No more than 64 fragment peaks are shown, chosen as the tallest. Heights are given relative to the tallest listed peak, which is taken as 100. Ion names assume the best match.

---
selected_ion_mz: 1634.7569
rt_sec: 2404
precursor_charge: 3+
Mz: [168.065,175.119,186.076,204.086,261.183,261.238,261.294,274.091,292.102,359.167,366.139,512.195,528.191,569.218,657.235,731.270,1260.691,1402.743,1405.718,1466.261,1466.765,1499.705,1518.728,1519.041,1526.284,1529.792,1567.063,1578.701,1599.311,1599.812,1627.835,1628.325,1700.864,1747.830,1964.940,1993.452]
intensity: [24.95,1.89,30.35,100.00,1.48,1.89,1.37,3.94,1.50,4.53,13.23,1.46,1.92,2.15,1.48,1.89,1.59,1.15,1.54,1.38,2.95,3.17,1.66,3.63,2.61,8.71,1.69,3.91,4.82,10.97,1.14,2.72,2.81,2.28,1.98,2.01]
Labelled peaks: -
Proposed peptide: unassigned
Precursor neutral mass: 4901.249 Da

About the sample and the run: The proteins had been digested by trypsin. Spectra were acquired by HCD fragmentation.